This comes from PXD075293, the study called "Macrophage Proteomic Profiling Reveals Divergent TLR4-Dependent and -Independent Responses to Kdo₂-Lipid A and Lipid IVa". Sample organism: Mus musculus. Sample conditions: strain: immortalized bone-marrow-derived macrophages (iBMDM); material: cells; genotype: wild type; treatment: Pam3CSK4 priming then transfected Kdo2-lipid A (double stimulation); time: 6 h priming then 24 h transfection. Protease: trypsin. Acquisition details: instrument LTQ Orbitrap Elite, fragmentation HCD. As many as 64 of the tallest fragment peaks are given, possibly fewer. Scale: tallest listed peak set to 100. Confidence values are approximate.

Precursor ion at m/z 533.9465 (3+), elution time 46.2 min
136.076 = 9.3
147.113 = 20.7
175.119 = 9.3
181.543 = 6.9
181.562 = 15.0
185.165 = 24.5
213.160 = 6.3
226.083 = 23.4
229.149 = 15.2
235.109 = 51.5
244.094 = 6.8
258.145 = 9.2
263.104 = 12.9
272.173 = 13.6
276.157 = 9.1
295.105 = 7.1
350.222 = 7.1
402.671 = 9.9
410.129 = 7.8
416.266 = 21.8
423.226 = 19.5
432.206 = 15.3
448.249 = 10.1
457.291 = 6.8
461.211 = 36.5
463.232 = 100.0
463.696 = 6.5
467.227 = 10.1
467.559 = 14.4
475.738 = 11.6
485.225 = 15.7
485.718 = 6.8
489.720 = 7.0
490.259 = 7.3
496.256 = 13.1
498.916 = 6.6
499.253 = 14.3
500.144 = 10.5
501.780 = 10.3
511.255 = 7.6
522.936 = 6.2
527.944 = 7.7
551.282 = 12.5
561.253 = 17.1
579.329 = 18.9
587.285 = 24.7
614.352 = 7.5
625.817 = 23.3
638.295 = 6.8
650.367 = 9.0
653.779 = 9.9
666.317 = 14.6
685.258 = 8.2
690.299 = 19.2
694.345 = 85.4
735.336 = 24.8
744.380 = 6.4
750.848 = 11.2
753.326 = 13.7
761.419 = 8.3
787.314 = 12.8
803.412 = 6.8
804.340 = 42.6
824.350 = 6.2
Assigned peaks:
| m/z | ion |
|---|---|
| 175.119 | y1 +R |
| 416.266 | y4 +GAL |
| 579.329 | y5 +Y |
| 650.367 | y6 +A |
| 625.817 | y11^2 |
| 694.345 | y12^2 +H |
| 463.232 | y12^3 |
| 496.256 | y13^3 +V |
| 213.160 | b2 +LV |
| 350.222 | b3 +H |
| 475.738 | b8^2 |
| 511.255 | b9^2 +A |
| 467.227 | b8-NH3^2 |
| 185.165 | a2 |
| 527.944 | parent-H2O^3 |
| 136.076 | immonium Y |
First choice: LVHERDEAAYGALR
Reliability: 85%
Also possible: none of these, probability 15%
Elemental formula: C69H110N22O22
Monoisotopic mass: 1598.8165 Da
Error: +0.7 ppm
Bonds covered: 7 of 13
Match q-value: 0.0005
Taxon: Mus musculus
Neutral mass: 1598.818 Da
Specificity: one end was not made by the enzyme